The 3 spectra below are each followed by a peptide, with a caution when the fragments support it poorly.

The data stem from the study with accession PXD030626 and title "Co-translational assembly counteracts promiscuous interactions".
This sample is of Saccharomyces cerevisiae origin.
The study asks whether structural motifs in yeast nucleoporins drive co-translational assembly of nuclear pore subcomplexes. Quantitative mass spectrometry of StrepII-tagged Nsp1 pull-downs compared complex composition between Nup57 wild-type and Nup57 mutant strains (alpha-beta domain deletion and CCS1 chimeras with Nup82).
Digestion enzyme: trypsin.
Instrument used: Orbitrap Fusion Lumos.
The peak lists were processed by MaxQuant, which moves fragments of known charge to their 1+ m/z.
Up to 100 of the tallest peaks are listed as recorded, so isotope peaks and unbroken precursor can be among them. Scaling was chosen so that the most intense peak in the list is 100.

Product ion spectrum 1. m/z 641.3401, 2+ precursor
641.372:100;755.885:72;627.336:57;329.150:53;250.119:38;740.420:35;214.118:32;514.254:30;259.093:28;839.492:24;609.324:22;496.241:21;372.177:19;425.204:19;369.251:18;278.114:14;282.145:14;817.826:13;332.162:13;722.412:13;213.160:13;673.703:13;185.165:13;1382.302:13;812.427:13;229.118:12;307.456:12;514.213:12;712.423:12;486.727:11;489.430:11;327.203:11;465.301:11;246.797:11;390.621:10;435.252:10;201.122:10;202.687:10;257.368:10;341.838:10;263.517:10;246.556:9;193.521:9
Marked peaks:
- y2, 329.150
- b2, 259.093
- b3, 372.177
- b5, 514.254
- b6, 627.336
- b7, 740.420
- b8, 839.492
- b4-H2O, 425.204
- b5-H2O, 496.241
- b6-H2O, 609.324
- b7-H2O, 722.412
- a7, 712.423
- internal-IV-CO, 185.165
- internal-IV, 213.160
- internal-VN, 214.118
- internal-NY-CO, 250.119
- internal-NY, 278.114
- internal-IVN, 327.203
- internal-IAAL, 369.251
Top hit: EEIAALIVNYF
Estimated probability: 0.99
Cleavages seen: 7 of 10 | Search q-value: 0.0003 | Neutral mass: 1280.666 Da | Peptide ends: one end was not made by the enzyme

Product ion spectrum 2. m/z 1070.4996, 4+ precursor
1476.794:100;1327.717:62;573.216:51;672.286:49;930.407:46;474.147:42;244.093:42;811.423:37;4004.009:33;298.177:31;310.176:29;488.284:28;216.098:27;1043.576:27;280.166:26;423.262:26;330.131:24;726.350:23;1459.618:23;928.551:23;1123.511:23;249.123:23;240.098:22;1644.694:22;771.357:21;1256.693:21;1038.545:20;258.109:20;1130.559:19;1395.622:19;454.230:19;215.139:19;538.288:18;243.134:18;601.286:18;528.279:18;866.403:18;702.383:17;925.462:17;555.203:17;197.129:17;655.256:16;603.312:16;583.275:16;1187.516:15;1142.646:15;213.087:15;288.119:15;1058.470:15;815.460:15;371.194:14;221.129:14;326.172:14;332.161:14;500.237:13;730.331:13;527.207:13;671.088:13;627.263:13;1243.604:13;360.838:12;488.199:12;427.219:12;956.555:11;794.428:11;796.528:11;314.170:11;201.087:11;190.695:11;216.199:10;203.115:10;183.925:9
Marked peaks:
- y2, 310.176
- y3, 423.262
- y4, 538.288
- y6, 726.350
- y8, 930.407
- y9, 1058.470
- y10, 1187.516
- y13, 1459.618
- y15, 1644.694
- b2, 244.093
- b4, 474.147
- b5, 573.216
- b6, 672.286
- b7, 771.357
- y10-CH4SO, 1123.511
- y13-CH4SO, 1395.622
- b5-H2O, 555.203
- b6-NH3, 655.256
- a2, 216.098
- internal-GEA-H2O, 240.098
- internal-GEA, 258.109
- internal-PVT-H2O, 280.166
- internal-TGE, 288.119
- internal-PVT, 298.177
- internal-DVV, 314.170
- internal-DDV, 330.131
- internal-IEQ, 371.194
- internal-EQPV, 454.230
- internal-EIEQ, 500.237
Top hit: NEDDVVVLTGEAEIEQPVTTFVFTGQGSQEQGM[Oxidation]GMDLYK selected as M+1
Estimated probability: 0.80
Also possible: NEDDVVVLTGEAEIEQ[Deamidated]PVTTFVFTGQGSQEQGM[Oxidation]GMDLYK [0.05]
A deamidated peptide is hard to tell from a heavier isotope of the unmodified one.
Neutral mass: 4277.969 Da (M+1 peak)

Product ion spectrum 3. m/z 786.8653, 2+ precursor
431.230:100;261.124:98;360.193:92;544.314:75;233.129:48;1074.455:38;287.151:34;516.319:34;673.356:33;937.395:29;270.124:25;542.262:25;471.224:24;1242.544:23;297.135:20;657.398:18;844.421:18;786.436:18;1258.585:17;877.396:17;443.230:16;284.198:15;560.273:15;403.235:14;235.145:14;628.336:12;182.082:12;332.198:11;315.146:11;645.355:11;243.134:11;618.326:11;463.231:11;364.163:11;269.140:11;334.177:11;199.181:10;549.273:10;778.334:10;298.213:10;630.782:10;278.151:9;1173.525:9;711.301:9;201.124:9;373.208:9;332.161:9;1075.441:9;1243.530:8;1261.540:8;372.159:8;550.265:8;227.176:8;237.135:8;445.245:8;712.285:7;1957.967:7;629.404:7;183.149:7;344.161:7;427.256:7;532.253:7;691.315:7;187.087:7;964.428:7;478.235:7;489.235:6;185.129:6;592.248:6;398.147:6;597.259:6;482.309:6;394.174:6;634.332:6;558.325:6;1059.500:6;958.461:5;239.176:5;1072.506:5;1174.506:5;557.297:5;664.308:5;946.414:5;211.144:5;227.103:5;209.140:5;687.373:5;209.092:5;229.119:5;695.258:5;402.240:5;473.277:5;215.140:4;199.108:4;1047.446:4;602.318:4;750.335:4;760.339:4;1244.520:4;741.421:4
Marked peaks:
- y1, 182.082
- y5, 618.326
- y7, 844.421
- y8, 958.461
- y9, 1072.506
- y10, 1258.585
- b2, 315.146
- y8-NH3^2, 471.224
- b2-H2O, 297.135
- b4-H2O, 597.259
- b5-H2O, 711.301
- b5-NH3, 712.285
- b7-H2O, 937.395
- b8-H2O, 1074.455
- b8-NH3, 1075.441
- b9-H2O, 1173.525
- b9-NH3, 1174.506
- b10-NH3, 1261.540
- b10-H2O^2, 630.782
- a2, 287.151
- internal-PEH, 364.163
- internal-PEHV, 463.231
- internal-PEHVS, 550.265
Top hit: QWWNNPEHVSLY
Estimated probability: 0.99
Cleavages seen: 6 of 11 | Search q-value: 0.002 | Neutral mass: 1571.716 Da | Peptide ends: one end was not made by the enzyme